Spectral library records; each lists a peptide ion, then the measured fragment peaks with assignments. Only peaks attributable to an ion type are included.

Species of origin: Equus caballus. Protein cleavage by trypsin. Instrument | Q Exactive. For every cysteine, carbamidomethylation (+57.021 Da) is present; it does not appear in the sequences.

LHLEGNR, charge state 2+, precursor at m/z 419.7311
102.056: 0.03 (imm. E)
110.072: 1.00 (imm. H)
112.087: 0.04 (imm. R-NH3)
158.093: 0.06 (y1-NH3)
172.072: 0.01 (internal-GN)
175.119: 0.18 (y1)
215.139: 0.03 (internal-LE-CO)
223.156: 0.41 (a2)
243.135: 0.03 (internal-LE)
251.151: 0.62 (b2)
272.136: 0.05 (y2-NH3)
329.157: 0.05 (y3-NH3)
346.184: 0.22 (y3)
354.183: 0.02 (y6-H2O++)
363.189: 0.34 (y6++)
364.235: 0.05 (b3)
457.216: 0.04 (y4-H2O)
458.198: 0.02 (y4-NH3)
475.227: 0.33 (y4)
571.283: 0.04 (y5-NH3)
588.311: 0.72 (y5)
725.370: 0.04 (y6)
Confidence: 99%

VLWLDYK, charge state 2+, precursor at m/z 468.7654
129.103: 0.49 (y1-H2O)
130.087: 0.26 (y1-NH3)
136.076: 0.39 (imm. Y)
147.113: 0.49 (y1)
159.092: 0.76 (imm. W)
185.165: 1.00 (a2)
213.160: 0.15 (b2)
229.119: 0.05 (internal-LD)
272.176: 0.37 (internal-LW-CO)
292.165: 0.09 (y2-H2O)
300.171: 0.24 (internal-LW)
310.176: 0.91 (y2)
392.182: 0.05 (internal-LDY)
415.198: 0.29 (internal-WLD)
425.204: 0.30 (y3)
528.283: 0.05 (internal-LWLD)
538.288: 0.35 (y4)
724.368: 0.36 (y5)
837.449: 0.05 (y6)
Confidence: 99%

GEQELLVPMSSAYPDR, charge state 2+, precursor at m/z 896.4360
101.072: 0.16 (imm. Q)
102.056: 0.03 (imm. E)
112.087: 0.03 (imm. R-NH3)
136.076: 0.04 (imm. Y)
159.077: 0.04 (a2)
175.119: 0.31 (y1)
187.072: 0.17 (b2)
215.139: 0.03 (internal-EL-CO)
227.176: 0.03 (internal-LL)
230.114: 0.03 (internal-EQ-CO)
240.098: 0.09 (internal-EQ-H2O)
243.134: 0.08 (internal-EL)
258.109: 0.21 (internal-EQ)
297.120: 0.03 (b3-H2O)
315.131: 0.14 (b3)
353.182: 0.03 (internal-QEL-H2O)
370.173: 0.07 (y3-NH3)
371.194: 0.10 (internal-QEL)
387.200: 0.13 (y3)
426.163: 0.03 (b4-H2O)
444.173: 0.10 (b4)
474.202: 0.03 (internal-PMSSA)
512.236: 0.07 (y9++)
529.263: 0.03 (a5)
539.247: 0.04 (b5-H2O)
550.265: 0.04 (y4)
557.258: 0.09 (b5)
621.300: 0.03 (y5)
637.265: 0.05 (internal-PMSSAY)
670.341: 0.04 (b6)
708.331: 0.04 (y6)
795.367: 0.03 (y7)
1005.444: 0.04 (y9-H2O)
1006.438: 0.05 (y9-NH3)
1023.458: 1.00 (y9)
1122.527: 0.26 (y10)
1235.611: 0.20 (y11)
1348.700: 0.06 (y12)
Confidence: 99%

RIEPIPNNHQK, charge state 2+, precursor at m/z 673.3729
101.072: 0.12 (imm. Q)
110.072: 1.00 (imm. H)
112.087: 0.04 (imm. R-NH3)
129.103: 0.16 (y1-H2O)
147.113: 0.05 (y1)
183.150: 0.06 (internal-PI-CO)
211.145: 0.04 (internal-PI)
212.103: 0.06 (internal-PN)
224.114: 0.04 (internal-NH-CO)
252.110: 0.06 (internal-NH)
257.161: 0.19 (y2-H2O)
258.145: 0.25 (y2-NH3)
266.126: 0.12 (internal-HQ)
270.193: 0.04 (b2)
275.172: 0.08 (y2)
326.146: 0.10 (internal-PNN)
371.240: 0.06 (a3)
380.167: 0.02 (internal-NHQ)
382.209: 0.05 (b3-NH3)
399.236: 0.23 (b3)
412.231: 0.09 (y3)
463.207: 0.09 (internal-PNNH)
527.777: 0.05 (b9-NH3++)
536.290: 0.14 (b9++)
581.378: 0.32 (a5)
591.264: 0.04 (internal-PNNHQ)
591.804: 0.05 (b10-NH3++)
592.347: 0.04 (b5-NH3)
600.317: 0.09 (b10++)
609.373: 0.45 (b5)
664.859: 0.20 (parent-NH3++)
720.343: 0.09 (y6-NH3)
737.371: 0.16 (y6)
792.476: 0.04 (a7)
820.469: 0.17 (b7)
906.516: 0.15 (a8)
917.488: 0.06 (b8-NH3)
934.512: 0.39 (b8)
1043.576: 0.13 (a9)
1054.543: 0.06 (b9-NH3)
1071.570: 0.12 (b9)
Confidence: 99%